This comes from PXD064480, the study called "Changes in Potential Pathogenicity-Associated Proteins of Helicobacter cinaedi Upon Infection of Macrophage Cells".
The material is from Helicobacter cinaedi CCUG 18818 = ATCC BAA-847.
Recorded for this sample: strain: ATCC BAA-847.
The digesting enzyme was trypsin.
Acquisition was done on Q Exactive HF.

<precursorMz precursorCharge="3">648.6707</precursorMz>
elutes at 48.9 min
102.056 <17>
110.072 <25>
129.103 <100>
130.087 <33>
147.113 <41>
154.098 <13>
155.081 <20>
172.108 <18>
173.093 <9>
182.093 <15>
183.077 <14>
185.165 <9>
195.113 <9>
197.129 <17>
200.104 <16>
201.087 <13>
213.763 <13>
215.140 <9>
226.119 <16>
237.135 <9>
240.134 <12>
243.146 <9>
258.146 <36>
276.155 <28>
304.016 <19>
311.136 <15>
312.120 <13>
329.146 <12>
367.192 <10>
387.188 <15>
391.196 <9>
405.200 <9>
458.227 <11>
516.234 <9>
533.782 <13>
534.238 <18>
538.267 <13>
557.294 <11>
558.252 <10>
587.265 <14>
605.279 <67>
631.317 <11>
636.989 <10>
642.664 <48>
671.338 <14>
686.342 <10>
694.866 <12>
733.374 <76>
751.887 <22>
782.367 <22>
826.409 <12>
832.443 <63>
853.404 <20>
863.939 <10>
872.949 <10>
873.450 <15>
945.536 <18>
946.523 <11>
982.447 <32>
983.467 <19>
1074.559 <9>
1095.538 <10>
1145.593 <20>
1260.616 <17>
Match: QAEINKDAEIVKAEEEK
Reliability: 99%
Mods: none
Precursor error: +2.8 ppm
Explained intensity: 78%
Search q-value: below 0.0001
Order not fixed by the main ion series: Q1-A2
Peak labels: E immonium 102.056; y1-H2O 129.103; y1-NH3 130.087; y1 147.113; a2 172.108; int AE-CO 173.093; b2-H2O 182.093; b2-NH3 183.077; b2 200.104; int AE 201.087; int NK 243.146; y2-H2O 258.146; y2 276.155; b3-H2O 311.136; b3-NH3 312.120; b3 329.146; y6++ 367.192; y3-H2O 387.188; b7-H2O++ 391.196; y3 405.200; int KAEE 458.227; y4-H2O 516.234; y4 534.238; b5-H2O 538.267; y5-H2O 587.265; y5 605.279; precursor-H2O+++ 642.664; y12++ 694.866; y6 733.374; y13++ 751.887; b7-NH3 782.367; b15-NH3++ 826.409; y7 832.443; b8-NH3 853.404; y15-H2O++ 863.939; y15++ 872.949; y15++ M+1 873.450; y8 945.536; b9-NH3 982.447; y9 1074.559; b10-NH3 1095.538; y10 1145.593; y11 1260.616